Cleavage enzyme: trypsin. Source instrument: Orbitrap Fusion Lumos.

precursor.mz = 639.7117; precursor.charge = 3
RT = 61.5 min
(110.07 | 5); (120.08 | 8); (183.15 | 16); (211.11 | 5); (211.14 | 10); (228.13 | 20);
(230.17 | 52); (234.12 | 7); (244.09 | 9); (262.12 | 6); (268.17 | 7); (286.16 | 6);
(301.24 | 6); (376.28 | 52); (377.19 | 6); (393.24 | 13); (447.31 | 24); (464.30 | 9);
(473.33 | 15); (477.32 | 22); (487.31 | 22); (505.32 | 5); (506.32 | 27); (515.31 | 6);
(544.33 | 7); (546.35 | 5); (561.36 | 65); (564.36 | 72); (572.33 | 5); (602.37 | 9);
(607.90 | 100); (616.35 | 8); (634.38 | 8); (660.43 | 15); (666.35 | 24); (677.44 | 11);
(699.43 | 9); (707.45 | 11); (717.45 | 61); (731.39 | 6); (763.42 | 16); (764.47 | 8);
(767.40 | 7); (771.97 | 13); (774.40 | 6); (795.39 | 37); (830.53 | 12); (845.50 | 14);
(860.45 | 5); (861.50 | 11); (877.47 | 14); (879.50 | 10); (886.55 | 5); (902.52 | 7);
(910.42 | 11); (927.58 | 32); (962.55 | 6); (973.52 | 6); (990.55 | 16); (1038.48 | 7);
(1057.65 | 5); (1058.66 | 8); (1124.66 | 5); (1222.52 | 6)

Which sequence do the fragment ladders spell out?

Precursor at m/z 639.7117 and 3+, hence neutral mass 1916.113 Da.

Reading the y ions from the C-terminus, with water plus a proton (19.018) as the start:
y1 376.28: +357.26 = K(+229.16)
y2 447.31: +71.03 = A
y3 561.36: +114.05 = N
y4 660.43: +99.07 = V
y5 717.45: +57.02 = G
y6 830.53: +113.08 = L/I
y7 927.58: +97.05 = P
Gap from the last y ion to MH+: 989.54 = a gap, not read here

Beginning at a proton (1.007), read the b ions from the N-terminus:
b2 228.13: +227.12 = possibly A + R, or L/I + N, or Q + V
b? 861.50: +633.37 = a gap, not read here
b? 990.55: +129.05 = E

These steps get as far as [gap 227.12][gap 633.37]EPLGVNAK(tmt), leaving the gaps open. Mass does not tell L from I, so L stands for either.

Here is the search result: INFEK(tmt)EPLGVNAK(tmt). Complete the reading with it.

227.12: IN, 227.127 by calculation
633.37: FEK(tmt), 633.369 by calculation
Its calculated mass is 1916.114 Da, and the precursor gives 1916.113.

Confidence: firm
Fragment assignments:
ion	m/z
F immonium	120.08
b2-NH3+	211.11
b2+	228.13
cleaved tag	230.17
PLG internal	268.17
y1+	376.28
y2+	447.31
y7++	464.30
y3-NH3+	544.33
y3+	561.36
EK(tmt)E internal	616.35
FEK(tmt) internal	634.38
y4+	660.43
y9++	707.45
y5+	717.45
FEK(tmt)E internal	763.42
y10++	771.97
y6+	830.53
y11++	845.50
b5+	861.50
y12++	902.52
y7+	927.58
a6+	962.55
b6-NH3+	973.52
b6+	990.55